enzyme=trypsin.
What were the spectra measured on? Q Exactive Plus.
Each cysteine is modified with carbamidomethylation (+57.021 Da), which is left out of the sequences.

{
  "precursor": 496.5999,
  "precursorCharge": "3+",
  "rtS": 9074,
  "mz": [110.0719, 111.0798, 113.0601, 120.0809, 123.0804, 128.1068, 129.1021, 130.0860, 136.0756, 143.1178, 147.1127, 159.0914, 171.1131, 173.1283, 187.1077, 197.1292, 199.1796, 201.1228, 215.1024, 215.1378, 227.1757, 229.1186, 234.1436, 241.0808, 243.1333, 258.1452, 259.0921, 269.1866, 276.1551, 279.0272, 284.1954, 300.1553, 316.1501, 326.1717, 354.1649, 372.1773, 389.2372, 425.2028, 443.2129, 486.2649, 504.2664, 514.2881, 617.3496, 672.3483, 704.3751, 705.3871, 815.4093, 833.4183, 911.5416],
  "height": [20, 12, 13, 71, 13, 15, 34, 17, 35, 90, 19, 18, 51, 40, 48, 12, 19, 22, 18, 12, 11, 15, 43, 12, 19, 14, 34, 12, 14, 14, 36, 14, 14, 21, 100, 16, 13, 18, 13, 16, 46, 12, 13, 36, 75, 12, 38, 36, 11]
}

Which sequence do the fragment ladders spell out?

The precursor m/z of 496.5999 at charge 3+ translates to a neutral mass of 1486.778 Da.

y ladder, starting at 19.018 for water plus a proton, read from the C-terminus:
y1 147.1127: +128.0949 = K
y2 276.1551: +129.0424 = E
y3 389.2372: +113.0821 = L/I
y4 504.2664: +115.0292 = D
y5 617.3496: +113.0832 = L/I
y6 704.3751: +87.0255 = S
y7 833.4183: +129.0432 = E
From the last y ion to the whole peptide (MH+): 654.37 = a stretch of undetermined residues

Reading the b ions from the N-terminus, with a proton (1.007) as the start:
b2 171.1131: +170.1058 = a gap that fits A + V, or G + L/I (order open)
b3 300.1553: +129.0422 = E

From b 300.1553, y 833.4183 and the neutral mass: 355.22 = a stretch of undetermined residues

So far the sequence reads <gap 170.1058>E<gap 355.22>ESLDLEK, with masses in place of the unread parts. Leu and Ile weigh the same, so both are written L.

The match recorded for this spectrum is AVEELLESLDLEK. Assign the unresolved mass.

AV accounts for the 170.1058 gap (calc. 170.106).
ELL accounts for the 355.22 gap (calc. 355.211).
Total: 1486.777 Da calculated, 1486.778 Da from the precursor.

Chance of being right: 99%
Peak assignments:
- 129.1021: y1-H2O
- 130.0860: y1-NH3
- 143.1178: a2
- 147.1127: y1
- 171.1131: b2
- 258.1452: y2-H2O
- 276.1551: y2
- 300.1553: b3
- 316.1501: int(SLD)
- 354.1649: int(EEL-H2O)
- 372.1773: int(EEL)
- 389.2372: y3
- 504.2664: y4
- 617.3496: y5
- 704.3751: y6
- 815.4093: y7-H2O
- 833.4183: y7